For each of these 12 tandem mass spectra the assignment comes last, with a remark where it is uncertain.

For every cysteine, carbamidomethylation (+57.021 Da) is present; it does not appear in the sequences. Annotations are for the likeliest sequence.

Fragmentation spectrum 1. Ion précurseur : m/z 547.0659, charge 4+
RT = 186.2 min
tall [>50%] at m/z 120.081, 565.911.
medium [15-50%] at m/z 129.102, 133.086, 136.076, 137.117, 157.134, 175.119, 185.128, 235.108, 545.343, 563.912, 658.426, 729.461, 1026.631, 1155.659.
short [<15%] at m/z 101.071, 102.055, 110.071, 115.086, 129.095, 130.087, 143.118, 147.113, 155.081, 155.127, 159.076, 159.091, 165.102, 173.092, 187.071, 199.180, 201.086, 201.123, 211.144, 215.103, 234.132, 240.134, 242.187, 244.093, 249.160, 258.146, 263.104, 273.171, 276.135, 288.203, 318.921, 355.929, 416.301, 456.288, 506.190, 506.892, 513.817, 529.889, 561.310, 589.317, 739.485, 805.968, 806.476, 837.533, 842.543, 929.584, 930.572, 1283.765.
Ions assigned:
101.071,immonium Q
102.055,immonium E
120.081,immonium F
157.134,a2
159.076,internal AD-CO
175.119,y1
185.128,b2
187.071,internal AD
201.123,internal SI
215.103,internal DV
235.108,internal DF-CO
240.134,internal KE-H2O
242.187,internal LK
244.093,internal QD
258.146,internal KE
263.104,internal DF
273.171,y4++
276.135,internal FQ
288.203,y2
416.301,y3
456.288,y8-H2O++
506.190,internal DFQD
513.817,y9++
545.343,y4
658.426,y5
729.461,y6
805.968,y14++
806.476,y14++ isotope
842.543,y7
929.584,y8
1026.631,y9
1155.659,y10
1283.765,y11
Putative peptide: IADFQDVLKEPSIALEKLR
How sure: high, 99%
Competing matches: nothing close

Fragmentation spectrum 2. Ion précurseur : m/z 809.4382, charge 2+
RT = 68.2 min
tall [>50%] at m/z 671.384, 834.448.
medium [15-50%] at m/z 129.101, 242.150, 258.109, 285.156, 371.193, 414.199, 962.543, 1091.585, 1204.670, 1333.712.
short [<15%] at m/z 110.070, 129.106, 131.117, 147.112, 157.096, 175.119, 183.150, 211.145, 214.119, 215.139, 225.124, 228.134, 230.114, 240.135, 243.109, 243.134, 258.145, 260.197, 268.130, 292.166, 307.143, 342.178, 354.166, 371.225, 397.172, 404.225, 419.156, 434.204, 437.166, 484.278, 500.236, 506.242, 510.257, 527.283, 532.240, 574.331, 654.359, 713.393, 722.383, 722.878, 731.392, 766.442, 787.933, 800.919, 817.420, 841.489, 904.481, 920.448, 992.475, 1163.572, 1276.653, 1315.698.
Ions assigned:
129.101,a1
157.096,b1
175.119,y1
215.139,internal EL-CO
225.124,internal EL-H2O
230.114,internal QT
240.135,internal EK-H2O
242.150,internal IQ
243.134,internal EL
258.109,internal QE
258.145,internal EK
268.130,b2-NH3
285.156,b2
292.166,internal KY
371.193,internal QEL
397.172,b3-NH3
404.225,y3
414.199,b3
500.236,internal QELE
510.257,b4-NH3
527.283,b4
574.331,y5
654.359,y6-NH3
671.384,y6
722.383,b12++
722.878,y12-NH3++
731.392,y12++
800.919,prec-NH3++
817.420,y7-NH3
834.448,y7
962.543,y8
1091.585,y9
1204.670,y10
1315.698,y11-H2O
1333.712,y11
Putative peptide: [+43.0058]-LQELEKYPGIQTR
How sure: high, 99%
Competing matches: nothing close

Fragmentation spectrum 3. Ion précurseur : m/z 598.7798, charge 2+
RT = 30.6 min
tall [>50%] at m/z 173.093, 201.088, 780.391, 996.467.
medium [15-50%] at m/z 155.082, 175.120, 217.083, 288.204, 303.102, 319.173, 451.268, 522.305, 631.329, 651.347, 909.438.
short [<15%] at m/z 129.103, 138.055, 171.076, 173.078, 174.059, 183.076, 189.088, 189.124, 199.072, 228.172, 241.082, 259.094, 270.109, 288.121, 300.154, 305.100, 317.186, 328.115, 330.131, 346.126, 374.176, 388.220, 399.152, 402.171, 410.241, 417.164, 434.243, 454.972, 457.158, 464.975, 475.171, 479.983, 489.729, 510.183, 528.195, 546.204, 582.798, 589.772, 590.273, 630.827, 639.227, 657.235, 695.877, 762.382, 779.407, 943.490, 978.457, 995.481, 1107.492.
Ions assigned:
173.093,a2
175.120,y1
183.076,b2-H2O
189.088,internal ES-CO
199.072,internal ES-H2O
201.088,b2
217.083,internal ES
241.082,internal EQ[+0.9840]-H2O
259.094,internal EQ[+0.9840]
270.109,b3-H2O
288.121,b3
288.204,y2
328.115,internal ESE-H2O
330.131,internal Q[+0.9840]EA
346.126,internal ESE
399.152,b4-H2O
417.164,b4
434.243,y3-NH3
451.268,y3
475.171,internal ESEQ[+0.9840]
489.729,y8-H2O++
522.305,y4
528.195,b5-H2O
546.204,b5
589.772,prec-H2O++
590.273,prec-H2O++ isotope
651.347,y5
657.235,b6-H2O
762.382,y6-H2O
780.391,y6
909.438,y7
978.457,y8-H2O
996.467,y8
1107.492,y9-H2O
Putative peptide: AESEQ[+0.9840]EAYLR
How sure: high, 99%
Competing matches: nothing close

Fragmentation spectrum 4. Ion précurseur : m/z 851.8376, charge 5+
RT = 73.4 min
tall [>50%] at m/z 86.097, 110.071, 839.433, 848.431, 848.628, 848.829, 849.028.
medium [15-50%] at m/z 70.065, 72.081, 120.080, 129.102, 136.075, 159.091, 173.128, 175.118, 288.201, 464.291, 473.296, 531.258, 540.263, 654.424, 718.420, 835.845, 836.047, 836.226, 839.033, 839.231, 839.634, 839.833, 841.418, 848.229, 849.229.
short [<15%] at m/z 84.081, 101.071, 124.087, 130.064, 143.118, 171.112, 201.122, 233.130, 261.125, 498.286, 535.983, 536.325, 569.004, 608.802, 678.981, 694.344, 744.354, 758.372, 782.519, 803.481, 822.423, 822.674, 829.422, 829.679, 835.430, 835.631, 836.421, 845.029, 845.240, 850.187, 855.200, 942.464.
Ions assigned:
70.065,immonium P
84.081,immonium K-NH3
86.097,immonium L/I
110.071,immonium H
120.080,immonium F
136.075,immonium Y
143.118,internal GI-CO
159.091,immonium W
171.112,internal GI
175.118,y1
288.201,y2
464.291,b8-H2O++
473.296,b8++
531.258,y8-H2O++
540.263,y8++
569.004,b15+++
608.802,y9++
654.424,b6
678.981,y15+++
694.344,y5
758.372,y11++
782.519,b7
822.423,y12++
839.033,prec-CH4SO^5
839.231,prec-CH4SO^5 isotope
839.433,prec-CH4SO^5 2nd isotope
839.634,prec-CH4SO^5 3rd isotope
841.418,y6
848.229,prec-H2O^5
848.431,prec-NH3^5
848.628,prec-NH3^5 isotope
848.829,prec-NH3^5 2nd isotope
849.028,prec-NH3^5 3rd isotope
942.464,y7
Putative peptide: RGILTLKYPIEHGIITNWDDM[+15.9949]EKIWHHTFYNELR
How sure: fairly high, 90%
Competing matches: nothing close

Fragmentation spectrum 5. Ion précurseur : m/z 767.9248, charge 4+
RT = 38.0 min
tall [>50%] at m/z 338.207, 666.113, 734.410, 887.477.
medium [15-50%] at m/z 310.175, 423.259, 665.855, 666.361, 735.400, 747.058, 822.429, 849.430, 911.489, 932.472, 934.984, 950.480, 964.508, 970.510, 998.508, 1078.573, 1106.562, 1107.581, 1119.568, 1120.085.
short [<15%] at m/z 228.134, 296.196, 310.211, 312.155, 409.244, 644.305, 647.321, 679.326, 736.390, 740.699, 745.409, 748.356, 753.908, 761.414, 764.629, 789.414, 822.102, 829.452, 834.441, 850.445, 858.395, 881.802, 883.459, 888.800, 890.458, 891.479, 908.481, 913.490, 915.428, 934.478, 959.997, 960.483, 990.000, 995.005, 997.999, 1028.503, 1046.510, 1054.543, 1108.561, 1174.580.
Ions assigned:
296.196,internal PVV
310.175,y2
310.211,a3
312.155,internal DPV
338.207,b3
409.244,b4
423.259,y3
734.410,y6
822.102,y21+++
849.430,y7
887.477,y23+++
950.480,y8
997.999,y17++
998.508,y17++ isotope
1054.543,y18++
1078.573,y9
Putative peptide: [-17.0265]-QILAPVVKEIMDDKSLNIKTDPVDIYK
How sure: fairly high, 90%
Competing matches: nothing close

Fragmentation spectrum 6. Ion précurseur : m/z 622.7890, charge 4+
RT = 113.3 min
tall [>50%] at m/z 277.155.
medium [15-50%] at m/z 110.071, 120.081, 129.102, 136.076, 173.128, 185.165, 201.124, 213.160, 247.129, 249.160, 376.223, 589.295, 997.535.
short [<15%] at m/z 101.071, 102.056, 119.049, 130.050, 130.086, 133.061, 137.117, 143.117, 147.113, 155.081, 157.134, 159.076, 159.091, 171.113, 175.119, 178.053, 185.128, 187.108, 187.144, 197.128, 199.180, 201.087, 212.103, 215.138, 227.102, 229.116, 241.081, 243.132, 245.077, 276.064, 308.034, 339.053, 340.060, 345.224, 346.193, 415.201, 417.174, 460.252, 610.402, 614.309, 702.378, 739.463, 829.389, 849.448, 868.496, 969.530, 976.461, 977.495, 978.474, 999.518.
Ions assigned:
101.071,immonium Q
102.056,immonium E
110.071,immonium H
120.081,immonium F
136.076,immonium Y
175.119,y1
276.064,b2
345.224,y3
460.252,y4
589.295,y5
702.378,y6
849.448,y7
Putative peptide: DCQLN[+0.9840]AHKDHQYQFLEDAVR
How sure: very low, 30%
Competing matches: DCQLNAHKDHQ[+0.9840]YQFLEDAVR (very low, 20%); DCQLNAHKDHQYQ[+0.9840]FLEDAVR (very low, 20%); DCQ[+0.9840]LNAHKDHQYQFLEDAVR (very low, 15%)
Localization is not certain.

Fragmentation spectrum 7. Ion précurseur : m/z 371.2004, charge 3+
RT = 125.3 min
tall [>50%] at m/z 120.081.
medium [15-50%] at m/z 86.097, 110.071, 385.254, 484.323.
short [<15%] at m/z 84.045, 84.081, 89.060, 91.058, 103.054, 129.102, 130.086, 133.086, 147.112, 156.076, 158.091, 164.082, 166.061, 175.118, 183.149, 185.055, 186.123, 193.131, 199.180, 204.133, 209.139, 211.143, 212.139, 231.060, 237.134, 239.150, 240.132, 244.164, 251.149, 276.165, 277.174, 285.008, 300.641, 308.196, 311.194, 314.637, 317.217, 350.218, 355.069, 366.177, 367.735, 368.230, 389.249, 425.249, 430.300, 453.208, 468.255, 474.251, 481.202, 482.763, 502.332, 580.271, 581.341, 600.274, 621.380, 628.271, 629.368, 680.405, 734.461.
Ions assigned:
86.097,immonium L/I
110.071,immonium H
120.081,immonium F
158.091,y1-NH3
175.118,y1
183.149,internal PI-CO
193.131,y3++
209.139,internal HV-CO
211.143,internal PI
231.060,internal N[+0.9840]D
237.134,internal HV
251.149,internal IH
311.194,y5++
314.637,b5++
350.218,internal IHV
366.177,internal DIH
367.735,y6++
368.230,y3-NH3
385.254,y3
425.249,y7++
474.251,y8-NH3++
481.202,internal N[+0.9840]DIH
482.763,y8++
484.323,y4
600.274,a5
621.380,y5
628.271,b5
734.461,y6
Putative peptide: FN[+0.9840]DIHVPIR
How sure: high, 99%
Competing matches: nothing close

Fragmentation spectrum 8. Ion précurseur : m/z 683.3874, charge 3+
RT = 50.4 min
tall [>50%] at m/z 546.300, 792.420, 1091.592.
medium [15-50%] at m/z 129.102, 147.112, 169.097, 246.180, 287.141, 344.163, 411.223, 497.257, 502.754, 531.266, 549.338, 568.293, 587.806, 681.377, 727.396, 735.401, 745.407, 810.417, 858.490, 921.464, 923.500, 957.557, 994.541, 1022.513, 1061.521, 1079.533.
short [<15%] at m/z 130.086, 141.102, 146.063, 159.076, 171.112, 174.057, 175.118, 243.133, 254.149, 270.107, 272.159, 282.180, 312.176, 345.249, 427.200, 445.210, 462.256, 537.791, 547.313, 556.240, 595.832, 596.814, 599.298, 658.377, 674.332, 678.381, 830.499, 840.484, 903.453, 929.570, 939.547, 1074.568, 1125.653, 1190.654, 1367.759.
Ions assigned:
141.102,internal PA-CO
169.097,internal PA
175.118,y1
243.133,internal IQ[+0.9840]
282.180,internal PAL
312.176,y2
411.223,internal PALE
462.256,y8++
497.257,y4
537.791,y10-NH3++
546.300,y10++
568.293,y5
595.832,y11++
658.377,b6
681.377,y6
727.396,b7-H2O
745.407,b7
810.417,y7
830.499,a8
840.484,b8-H2O
858.490,b8
923.500,y8
929.570,a9
939.547,b9-H2O
957.557,b9
994.541,y9
1074.568,y10-NH3
1091.592,y10
1125.653,b11
1190.654,y11
Putative peptide: KISSIQ[+0.9840]SIVPALEIANAHR
How sure: high, 99%
Competing matches: nothing close

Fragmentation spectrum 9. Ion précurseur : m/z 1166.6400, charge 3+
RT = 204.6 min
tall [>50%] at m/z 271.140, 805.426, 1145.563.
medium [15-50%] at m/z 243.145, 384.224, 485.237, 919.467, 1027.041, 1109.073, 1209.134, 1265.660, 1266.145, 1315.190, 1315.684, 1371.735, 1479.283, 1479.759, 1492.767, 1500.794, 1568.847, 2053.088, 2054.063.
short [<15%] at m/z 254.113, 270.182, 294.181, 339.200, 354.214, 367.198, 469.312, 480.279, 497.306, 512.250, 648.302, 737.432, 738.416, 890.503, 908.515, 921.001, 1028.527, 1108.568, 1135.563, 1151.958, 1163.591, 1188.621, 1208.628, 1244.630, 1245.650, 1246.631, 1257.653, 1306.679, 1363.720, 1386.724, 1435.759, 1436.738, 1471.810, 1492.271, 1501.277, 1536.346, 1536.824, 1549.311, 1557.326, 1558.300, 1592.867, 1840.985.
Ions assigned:
254.113,b3-H2O
270.182,internal GVI
294.181,y2
367.198,b4-H2O
480.279,b5-H2O
485.237,internal PDGSK
512.250,internal PPSMV
738.416,b7-H2O
805.426,y7
919.467,y8
921.001,y17++
1027.041,y19++
1108.568,y20++
1109.073,y20++ isotope
1145.563,y10
1208.628,y22++
1209.134,y22++ isotope
1244.630,y11
1265.660,y23++
1306.679,y24-NH3++
1315.190,y24++
1315.684,y24++ isotope
1371.735,y25++
1435.759,b27-NH3++
1479.283,b28-NH3++
1492.271,y27-NH3++
1492.767,y27-NH3++ isotope
1500.794,y27++
1557.326,y28++
1568.847,y14
1840.985,y17
2053.088,y19
Putative peptide: N[+0.9840]GVILSK[+43.0058]LVNSLYPDGSKPVKVPENPPSMVFK
How sure: low, 55%
Competing matches: [+43.0058]-NGVILSKLVNSLYPDGSKPVKVPENPPSMVFK at M+1 (very low, 30%)

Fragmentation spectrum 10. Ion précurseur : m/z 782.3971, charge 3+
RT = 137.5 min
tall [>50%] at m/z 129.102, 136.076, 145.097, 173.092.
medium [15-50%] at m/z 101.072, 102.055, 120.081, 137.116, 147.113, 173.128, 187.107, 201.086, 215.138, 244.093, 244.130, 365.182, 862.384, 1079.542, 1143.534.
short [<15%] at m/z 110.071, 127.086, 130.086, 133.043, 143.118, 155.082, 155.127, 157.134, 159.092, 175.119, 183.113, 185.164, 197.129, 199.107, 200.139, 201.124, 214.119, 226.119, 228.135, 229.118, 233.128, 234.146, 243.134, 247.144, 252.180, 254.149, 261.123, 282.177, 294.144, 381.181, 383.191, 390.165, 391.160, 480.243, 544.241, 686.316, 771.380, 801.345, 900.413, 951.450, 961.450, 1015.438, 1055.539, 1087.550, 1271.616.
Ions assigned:
102.055,immonium E
120.081,immonium F
129.102,y1-H2O
130.086,y1-NH3
136.076,immonium Y
145.097,a2
147.113,y1
155.082,b2-H2O
173.092,b2
201.086,internal AE
226.119,b3-H2O
234.146,y2
244.093,internal EN
244.130,b3
247.144,internal FV
381.181,y3
391.160,internal NEF
480.243,y4-CH4SO
544.241,y4
686.316,y6
801.345,y7
862.384,b8
900.413,y8
961.450,b9
1015.438,y9
1079.542,y10-CH4SO
1143.534,y10
1271.616,y11
Putative peptide: TAAENEFVVLKKDVDAAYM[+15.9949]SK
How sure: high, 99%
Competing matches: nothing close

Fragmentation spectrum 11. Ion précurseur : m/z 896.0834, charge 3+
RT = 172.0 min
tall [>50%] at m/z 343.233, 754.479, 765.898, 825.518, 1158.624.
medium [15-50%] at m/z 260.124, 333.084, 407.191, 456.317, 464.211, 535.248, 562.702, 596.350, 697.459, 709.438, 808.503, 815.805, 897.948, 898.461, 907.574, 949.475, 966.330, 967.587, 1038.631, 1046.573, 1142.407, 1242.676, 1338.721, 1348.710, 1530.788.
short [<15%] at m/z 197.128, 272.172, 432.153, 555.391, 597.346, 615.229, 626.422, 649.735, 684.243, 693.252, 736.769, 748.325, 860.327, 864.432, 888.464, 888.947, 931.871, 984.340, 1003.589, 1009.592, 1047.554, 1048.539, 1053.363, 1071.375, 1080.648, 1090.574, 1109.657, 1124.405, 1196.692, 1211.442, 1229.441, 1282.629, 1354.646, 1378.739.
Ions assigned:
343.233,y3
456.317,y4
555.391,y5
626.422,y6
697.459,y7
754.479,y8
808.503,y9-NH3
825.518,y9
966.330,b12-H2O
967.587,y11
984.340,b12
1038.631,y12
1053.363,b13-H2O
1071.375,b13
1109.657,y13
1124.405,b14-H2O
1142.407,b14
1196.692,y14
1211.442,b15-H2O
1229.441,b15
Putative peptide: SGGGSCGGGGSYSASSSSSAAAAAGAAVLPVK
How sure: fairly high, 90%
Competing matches: nothing close

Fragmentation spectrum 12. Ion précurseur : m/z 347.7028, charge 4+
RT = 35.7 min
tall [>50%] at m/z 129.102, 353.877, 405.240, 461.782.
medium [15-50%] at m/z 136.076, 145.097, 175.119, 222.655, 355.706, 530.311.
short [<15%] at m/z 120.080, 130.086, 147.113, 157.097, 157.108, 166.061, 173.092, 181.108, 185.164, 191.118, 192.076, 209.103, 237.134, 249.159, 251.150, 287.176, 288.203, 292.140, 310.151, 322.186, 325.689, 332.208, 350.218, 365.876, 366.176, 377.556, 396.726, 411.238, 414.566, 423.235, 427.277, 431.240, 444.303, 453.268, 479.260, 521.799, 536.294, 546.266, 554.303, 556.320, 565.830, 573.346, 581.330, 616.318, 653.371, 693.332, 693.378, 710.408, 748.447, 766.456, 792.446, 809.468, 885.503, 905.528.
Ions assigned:
129.102,a1
145.097,internal TA-CO
157.097,b1
157.108,y1-H2O
173.092,internal TA
175.119,y1
181.108,internal AH-CO
209.103,internal AH
222.655,y3++
237.134,internal VH
251.150,internal HL
287.176,y4++
292.140,internal TAH-H2O
310.151,internal TAH
322.186,internal AHL
350.218,internal HLV
353.877,y8+++
355.706,y5++
366.176,internal VHE
377.556,y9+++
396.726,y6-NH3++
405.240,y6++
411.238,y10+++
423.235,internal TAHL
427.277,y3-NH3
444.303,y3
453.268,y7-NH3++
461.782,y7++
479.260,internal LVHE
521.799,y8-NH3++
530.311,y8++
536.294,internal HELR
556.320,y4-NH3
565.830,y9++
573.346,y4
693.378,y5-NH3
710.408,y5
792.446,y6-NH3
809.468,y6
905.528,y7-NH3
Putative peptide: [+43.0058]-ITAHLVHELRR
How sure: high, 99%
Competing matches: nothing close

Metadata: Species sampled: Homo sapiens. Proteins were subjected to digestion with trypsin. Fragmented using HCD.